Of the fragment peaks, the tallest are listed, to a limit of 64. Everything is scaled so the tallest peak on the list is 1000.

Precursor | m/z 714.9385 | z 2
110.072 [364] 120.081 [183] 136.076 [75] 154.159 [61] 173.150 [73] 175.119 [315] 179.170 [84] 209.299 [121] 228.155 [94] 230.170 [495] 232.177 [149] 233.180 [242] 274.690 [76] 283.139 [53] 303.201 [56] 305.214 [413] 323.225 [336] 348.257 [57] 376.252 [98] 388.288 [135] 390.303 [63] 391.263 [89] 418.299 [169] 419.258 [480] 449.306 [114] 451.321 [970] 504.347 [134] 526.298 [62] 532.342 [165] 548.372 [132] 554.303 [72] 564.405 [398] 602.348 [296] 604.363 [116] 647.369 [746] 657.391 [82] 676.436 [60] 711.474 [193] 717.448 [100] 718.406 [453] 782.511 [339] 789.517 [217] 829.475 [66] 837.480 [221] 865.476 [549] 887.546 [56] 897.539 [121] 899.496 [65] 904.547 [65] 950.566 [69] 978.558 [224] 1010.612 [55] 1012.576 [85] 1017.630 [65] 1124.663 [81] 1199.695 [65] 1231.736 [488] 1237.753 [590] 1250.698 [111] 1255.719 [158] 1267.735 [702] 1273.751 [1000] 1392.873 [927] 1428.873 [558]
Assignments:
ion	m/z
y1	451.32
y2	564.41
y3	711.47
y4	782.51
y5	897.54
b1	419.26
b2	532.34
b3	647.37
b4	718.41
b5	865.48
b6	978.56
a1	391.26
a2	504.35
a5	837.48
a6	950.57
precursor	1428.87
immonium F	120.08
whole tag	305.21
Leading candidate: (+304.21)-NIDAFIK(+304.21) (prob. 50%); alternatively (+304.21)-NLDAFIK(+304.21) (prob. 50%)
These differ only by I and L, which have the same mass.

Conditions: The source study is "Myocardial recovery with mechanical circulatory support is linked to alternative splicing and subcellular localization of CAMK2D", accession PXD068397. Species of origin: Homo sapiens. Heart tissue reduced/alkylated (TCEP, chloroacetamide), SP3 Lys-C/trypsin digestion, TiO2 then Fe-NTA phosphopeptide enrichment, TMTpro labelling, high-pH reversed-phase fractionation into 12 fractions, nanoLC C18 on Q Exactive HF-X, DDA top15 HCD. Enzyme used for proteolysis: trypsin. Acquisition instrument: Q Exactive HF-X. Fragments with a clear isotope pattern were recalculated as singly charged ions.